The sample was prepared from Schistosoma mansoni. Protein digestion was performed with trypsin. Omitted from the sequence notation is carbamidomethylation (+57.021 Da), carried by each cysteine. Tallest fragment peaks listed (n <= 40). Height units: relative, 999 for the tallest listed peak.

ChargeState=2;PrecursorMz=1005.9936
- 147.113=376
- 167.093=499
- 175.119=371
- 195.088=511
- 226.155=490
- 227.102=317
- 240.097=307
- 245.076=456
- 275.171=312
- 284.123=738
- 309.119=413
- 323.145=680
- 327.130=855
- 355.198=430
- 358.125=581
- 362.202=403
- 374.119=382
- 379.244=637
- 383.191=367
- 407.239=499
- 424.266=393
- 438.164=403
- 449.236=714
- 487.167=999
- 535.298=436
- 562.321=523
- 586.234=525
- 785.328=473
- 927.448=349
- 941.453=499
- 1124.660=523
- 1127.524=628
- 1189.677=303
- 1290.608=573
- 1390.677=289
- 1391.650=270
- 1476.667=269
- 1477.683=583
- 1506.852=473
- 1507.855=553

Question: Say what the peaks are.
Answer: 147.113 -> y1; 275.171 -> y3; 323.145 -> int. GHQ; 362.202 -> y4; 379.244 -> a4; 407.239 -> b4; 449.236 -> y5; 535.298 -> b5; 562.321 -> y6; 941.453 -> y9; 1127.524 -> y10; 1290.608 -> y11; 1476.667 -> y12

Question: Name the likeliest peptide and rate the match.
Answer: VIGHQWYWSYELSSGAK
Conf.: near certain, 99%
Close rivals: nothing close

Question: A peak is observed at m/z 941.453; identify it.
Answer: It is y9 at m/z 941.453: the last 9 residues (SYELSSGAK), charge 1+.

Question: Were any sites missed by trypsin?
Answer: No missed sites.

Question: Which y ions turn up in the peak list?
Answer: y1, y3, y4, y5, y6, y9, y10, y11 and y12.

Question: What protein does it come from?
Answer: Cytochrome c oxidase subunit 2 (CO2, Q9MD49), residues 88 to 104 (not unique: other genes encoding it, 1).